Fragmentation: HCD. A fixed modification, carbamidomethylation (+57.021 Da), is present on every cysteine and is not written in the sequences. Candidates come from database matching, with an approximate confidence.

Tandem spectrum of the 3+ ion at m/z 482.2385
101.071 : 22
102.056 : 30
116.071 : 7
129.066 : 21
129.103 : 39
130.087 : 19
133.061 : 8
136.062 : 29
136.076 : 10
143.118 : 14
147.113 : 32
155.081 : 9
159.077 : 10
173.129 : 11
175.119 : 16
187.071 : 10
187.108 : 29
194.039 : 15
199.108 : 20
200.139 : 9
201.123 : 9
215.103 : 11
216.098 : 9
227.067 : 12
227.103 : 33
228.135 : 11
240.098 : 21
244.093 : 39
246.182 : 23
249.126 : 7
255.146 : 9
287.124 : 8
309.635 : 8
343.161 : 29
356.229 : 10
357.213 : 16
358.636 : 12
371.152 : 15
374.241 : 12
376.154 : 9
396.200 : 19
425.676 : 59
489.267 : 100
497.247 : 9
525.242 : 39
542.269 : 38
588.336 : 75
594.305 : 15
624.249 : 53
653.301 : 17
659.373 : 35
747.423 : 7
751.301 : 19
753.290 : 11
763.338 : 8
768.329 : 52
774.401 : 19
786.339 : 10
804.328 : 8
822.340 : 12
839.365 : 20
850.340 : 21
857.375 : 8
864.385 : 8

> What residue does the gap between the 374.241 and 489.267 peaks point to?
A difference of 115.026 is observed; it matches aspartate (D), residue mass 115.027.

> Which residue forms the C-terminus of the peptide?
K, that is, lysine.

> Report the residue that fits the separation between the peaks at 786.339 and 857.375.
With a residue mass of 71.037, alanine (A) matches the gap of 71.036.

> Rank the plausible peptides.
EQREQDAVDQVK
Estimated confidence: 0.99

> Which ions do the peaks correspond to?
147.11 is y1; 246.18 is y2; 374.24 is y3; 489.27 is y4; 588.34 is y5; 659.37 is y6; 774.40 is y7; 594.31 is y10++; 786.34 is b6; 857.38 is b7; 129.10 is y1-H2O; 130.09 is y1-NH3; 356.23 is y3-H2O; 357.21 is y3-NH3; 240.10 is b2-H2O; 396.20 is b3-H2O; 525.24 is b4-H2O; 653.30 is b5-H2O; 768.33 is b6-H2O; 839.37 is b7-H2O; 102.06 is a1; 159.08 is internal DA-CO; 187.07 is internal DA; 187.11 is internal VD-CO; 200.14 is internal QV-CO; 215.10 is internal VD; 216.10 is internal QD-CO; 228.14 is internal QV; 244.09 is internal QD; 343.16 is internal VDQ; 542.27 is internal QREQ; 101.07 is imm. Q

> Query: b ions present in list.
b6 and b7.

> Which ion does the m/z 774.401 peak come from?
For m/z 774.401, the assignment is y7: the last 7 residues (DAVDQVK), charge 1+.

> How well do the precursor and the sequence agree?
The expected m/z is 482.2391, making the error -1.2 ppm.